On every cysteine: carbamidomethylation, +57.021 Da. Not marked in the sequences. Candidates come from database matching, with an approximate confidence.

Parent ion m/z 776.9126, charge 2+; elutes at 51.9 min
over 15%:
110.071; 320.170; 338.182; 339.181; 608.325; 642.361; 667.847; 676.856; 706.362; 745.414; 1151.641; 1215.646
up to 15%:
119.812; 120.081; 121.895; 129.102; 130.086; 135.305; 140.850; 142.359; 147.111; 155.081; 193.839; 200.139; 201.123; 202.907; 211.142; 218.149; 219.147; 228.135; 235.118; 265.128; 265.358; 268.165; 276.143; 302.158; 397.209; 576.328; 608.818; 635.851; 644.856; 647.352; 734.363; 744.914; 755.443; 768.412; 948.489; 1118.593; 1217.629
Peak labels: [(147.111, "y1"), (218.149, "y2"), (706.362, "y6"), (948.489, "y8"), (1118.593, "y10"), (1215.646, "y11"), (608.325, "y11^2"), (676.856, "y12^2"), (201.123, "b2"), (338.182, "b3"), (129.102, "y1-H2O"), (130.086, "y1-NH3"), (200.139, "y2-H2O"), (642.361, "y6-CH4SO"), (755.443, "y7-CH4SO"), (1151.641, "y11-CH4SO"), (576.328, "y11-CH4SO^2"), (644.856, "y12-CH4SO^2"), (667.847, "y12-H2O^2"), (320.170, "b3-H2O"), (744.914, "prec-CH4SO^2"), (155.081, "PG internal"), (211.142, "LP internal"), (235.118, "HP internal"), (268.165, "PGL internal"), (397.209, "PGLE internal"), (110.071, "immonium H")]
Interpretation: TVHPGLELPLM[Oxidation]MAK, 60% / TVHPGLELPLMM[Oxidation]AK, 40%
Positional isomers that this scan does not fully resolve.
Protein match: Phosphoribosyl pyrophosphate synthase-associated protein 1 (PRPSAP1, Q14558)
Position in protein: 223-236
Protein's organism: Homo sapiens
Observed mass: 1551.811 Da

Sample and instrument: Origin (species): Homo sapiens. Fragmented using HCD.